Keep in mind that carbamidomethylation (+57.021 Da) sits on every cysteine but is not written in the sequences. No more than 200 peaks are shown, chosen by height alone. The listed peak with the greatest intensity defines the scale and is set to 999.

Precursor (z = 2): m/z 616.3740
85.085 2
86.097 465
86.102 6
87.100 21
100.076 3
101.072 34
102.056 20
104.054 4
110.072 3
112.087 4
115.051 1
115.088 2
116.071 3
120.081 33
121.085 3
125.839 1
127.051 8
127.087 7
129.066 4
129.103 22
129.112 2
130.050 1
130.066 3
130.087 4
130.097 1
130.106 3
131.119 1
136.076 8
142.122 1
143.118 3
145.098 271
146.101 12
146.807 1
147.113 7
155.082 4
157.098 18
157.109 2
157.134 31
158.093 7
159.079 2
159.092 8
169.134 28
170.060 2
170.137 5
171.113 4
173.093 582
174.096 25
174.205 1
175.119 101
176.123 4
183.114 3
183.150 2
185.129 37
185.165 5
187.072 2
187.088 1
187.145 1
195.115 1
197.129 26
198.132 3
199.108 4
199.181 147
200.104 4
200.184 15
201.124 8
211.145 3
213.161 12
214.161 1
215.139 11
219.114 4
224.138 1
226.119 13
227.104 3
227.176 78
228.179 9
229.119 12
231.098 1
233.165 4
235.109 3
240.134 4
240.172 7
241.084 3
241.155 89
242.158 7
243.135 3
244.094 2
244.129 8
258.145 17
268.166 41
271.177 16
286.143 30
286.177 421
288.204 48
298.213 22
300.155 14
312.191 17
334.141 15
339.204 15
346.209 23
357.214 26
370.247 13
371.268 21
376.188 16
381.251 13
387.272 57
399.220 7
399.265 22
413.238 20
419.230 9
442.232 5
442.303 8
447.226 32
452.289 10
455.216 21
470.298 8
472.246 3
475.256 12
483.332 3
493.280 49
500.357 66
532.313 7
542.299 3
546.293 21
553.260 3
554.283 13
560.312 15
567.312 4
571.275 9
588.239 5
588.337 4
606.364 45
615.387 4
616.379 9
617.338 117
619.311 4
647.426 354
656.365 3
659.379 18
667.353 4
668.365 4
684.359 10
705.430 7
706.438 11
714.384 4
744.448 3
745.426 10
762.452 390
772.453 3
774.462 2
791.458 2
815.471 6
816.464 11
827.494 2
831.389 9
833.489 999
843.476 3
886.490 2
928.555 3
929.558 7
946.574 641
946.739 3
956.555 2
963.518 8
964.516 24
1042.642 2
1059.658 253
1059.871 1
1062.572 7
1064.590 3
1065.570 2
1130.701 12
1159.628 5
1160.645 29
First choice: TALLADFLVLR
Reliability: secure, 99%
Matched intensity: 83% | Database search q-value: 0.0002
Fragment matches:
| m/z | ion |
|---|---|
| 86.10 | imm L/I |
| 87.10 | imm L/I iso1 |
| 112.09 | imm R-NH3 |
| 120.08 | imm F |
| 121.09 | imm F iso1 |
| 129.11 | imm R |
| 145.10 | a2 |
| 146.10 | a2 iso1 |
| 155.08 | b2-H2O |
| 157.11 | y1-H2O |
| 157.13 | int AL-CO |
| 158.09 | y1-NH3 |
| 173.09 | b2 |
| 174.10 | b2 iso1 |
| 175.12 | y1 |
| 176.12 | y1 iso1 |
| 185.13 | int AL |
| 185.17 | int LV-CO |
| 187.07 | int AD |
| 199.18 | int LL-CO |
| 200.18 | int LL-CO iso1 |
| 213.16 | int LV |
| 214.16 | int LV iso1 |
| 227.18 | int LL |
| 228.18 | int LL iso1 |
| 268.17 | b3-H2O |
| 271.18 | y2-NH3 |
| 286.18 | b3 |
| 288.20 | y2 |
| 298.21 | int ALL |
| 300.16 | int LAD |
| 334.14 | int ADF |
| 370.25 | y3-NH3 |
| 371.27 | a4 |
| 376.19 | int DFL |
| 381.25 | b4-H2O |
| 387.27 | y3 |
| 399.27 | b4 |
| 413.24 | int LLAD |
| 442.30 | a5 |
| 447.23 | int LADF |
| 452.29 | b5-H2O |
| 470.30 | b5 |
| 475.26 | int DFLV |
| 483.33 | y4-NH3 |
| 500.36 | y4 |
| 567.31 | b6-H2O |
| 616.38 | precursor(2+) |
| 647.43 | y5 |
| 714.38 | b7-H2O |
| 744.45 | y6-H2O |
| 745.43 | y6-NH3 |
| 762.45 | y6 |
| 815.47 | y7-H2O |
| 816.46 | y7-NH3 |
| 833.49 | y7 |
| 928.56 | y8-H2O |
| 946.57 | y8 |
| 1042.64 | y9-NH3 |
| 1059.66 | y9 |
| 1130.70 | y10 |

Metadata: The specimen is from Enterobacter cloacae. Recorded for this sample: strain: ATCC 23355; material: cell lysate; extract: streptavidin enrichment of click-labelled proteins. Digestion was done with trypsin. Which instrument? Q Exactive Plus. These are deconvoluted peaks, so an ion of higher charge, the precursor included, can appear at its 1+ m/z.